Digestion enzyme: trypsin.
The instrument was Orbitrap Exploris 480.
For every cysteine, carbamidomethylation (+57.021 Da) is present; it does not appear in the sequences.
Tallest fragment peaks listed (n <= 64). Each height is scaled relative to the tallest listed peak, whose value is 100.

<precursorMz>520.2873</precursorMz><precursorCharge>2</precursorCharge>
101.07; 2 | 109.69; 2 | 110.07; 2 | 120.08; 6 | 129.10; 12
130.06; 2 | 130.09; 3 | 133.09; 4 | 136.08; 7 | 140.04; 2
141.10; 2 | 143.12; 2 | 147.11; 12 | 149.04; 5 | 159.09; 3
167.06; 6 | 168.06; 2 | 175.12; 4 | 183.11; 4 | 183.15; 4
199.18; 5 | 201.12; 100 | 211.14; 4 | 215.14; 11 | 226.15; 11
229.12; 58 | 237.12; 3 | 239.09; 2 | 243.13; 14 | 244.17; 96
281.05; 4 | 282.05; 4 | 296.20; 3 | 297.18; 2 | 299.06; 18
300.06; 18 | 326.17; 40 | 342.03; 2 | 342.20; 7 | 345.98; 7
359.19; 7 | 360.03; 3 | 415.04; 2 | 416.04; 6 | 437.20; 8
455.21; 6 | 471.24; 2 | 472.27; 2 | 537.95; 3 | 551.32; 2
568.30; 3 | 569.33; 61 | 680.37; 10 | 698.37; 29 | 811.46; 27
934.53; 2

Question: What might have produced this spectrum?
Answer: DLIEPLDPK
Assignment confidence: 0.99

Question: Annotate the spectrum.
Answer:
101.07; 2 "?" | 109.69; 2 "?" | 110.07; 2 "?" | 120.08; 6 "?" | 129.10; 12 "y1-18"
130.06; 2 "?" | 130.09; 3 "y1-17" | 133.09; 4 "?" | 136.08; 7 "?" | 140.04; 2 "?"
141.10; 2 "?" | 143.12; 2 "?" | 147.11; 12 "y1" | 149.04; 5 "?" | 159.09; 3 "?"
167.06; 6 "?" | 168.06; 2 "?" | 175.12; 4 "?" | 183.11; 4 "?" | 183.15; 4 "int. PL-28"
199.18; 5 "?" | 201.12; 100 "a2" | 211.14; 4 "int. PL" | 215.14; 11 "int. IE-28" | 226.15; 11 "y2-18"
229.12; 58 "b2" | 237.12; 3 "?" | 239.09; 2 "?" | 243.13; 14 "int. IE" | 244.17; 96 "y2"
281.05; 4 "?" | 282.05; 4 "?" | 296.20; 3 "?" | 297.18; 2 "?" | 299.06; 18 "?"
300.06; 18 "?" | 326.17; 40 "int. PLD" | 342.03; 2 "?" | 342.20; 7 "b3" | 345.98; 7 "?"
359.19; 7 "y3" | 360.03; 3 "?" | 415.04; 2 "?" | 416.04; 6 "?" | 437.20; 8 "?"
455.21; 6 "int. EPLD" | 471.24; 2 "b4" | 472.27; 2 "y4" | 537.95; 3 "?" | 551.32; 2 "y5-18"
568.30; 3 "b5" | 569.33; 61 "y5" | 680.37; 10 "y6-18" | 698.37; 29 "y6" | 811.46; 27 "y7"
934.53; 2 "?"

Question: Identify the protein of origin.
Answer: Mitochondrial genome maintenance protein MGM101 (MGM101, P32787), residues 120 to 128.

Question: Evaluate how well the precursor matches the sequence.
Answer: Theoretical m/z = 520.2871, thus error = +0.3 ppm.